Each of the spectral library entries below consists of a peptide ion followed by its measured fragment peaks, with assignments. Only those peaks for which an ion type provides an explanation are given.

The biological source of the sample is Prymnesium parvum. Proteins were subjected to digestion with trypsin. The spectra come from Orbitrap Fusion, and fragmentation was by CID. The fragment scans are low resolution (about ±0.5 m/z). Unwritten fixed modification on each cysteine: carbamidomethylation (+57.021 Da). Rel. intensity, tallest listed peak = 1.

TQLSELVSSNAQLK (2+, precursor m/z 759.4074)
541.3[0.502] "b5-18"
654.3[0.169] "b6-18"
660.4[0.290] "y6"
672.3[0.187] "b6"
747.5[1.000] "y7"
749.9[0.525] "p-18^2+"
771.4[0.129] "b7"
846.5[0.352] "y8"
858.6[0.141] "b8"
959.6[0.140] "y9"
1088.6[0.167] "y10"
1130.5[0.108] "b11"
1175.7[0.268] "y11"
1176.5[0.120] "y11 iso1"
1258.6[0.127] "b12"
1288.8[0.184] "y12"
Estimated confidence: 0.99

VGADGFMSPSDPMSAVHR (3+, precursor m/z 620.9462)
228.1[0.089] "b3"
343.2[0.382] "b4"
399.2[0.784] "y7^2+"
411.3[0.255] "y3"
482.3[0.160] "y4"
547.3[0.356] "b6"
548.8[0.575] "y10^2+"
569.3[0.511] "y5"
581.4[0.086] "b12^2+"
592.2[0.921] "y11^2+"
657.8[1.000] "y12^2+"
660.3[0.149] "b7-18"
678.3[0.275] "b7"
700.3[0.093] "y6"
731.4[0.348] "y13^2+"
759.8[0.716] "y14^2+"
765.4[0.179] "b8"
797.4[0.299] "y7"
817.4[0.736] "y15^2+"
852.9[0.258] "y16^2+"
881.5[0.475] "y17^2+"
1046.5[0.114] "b11-18"
1064.4[0.354] "b11"
Estimated confidence: 0.99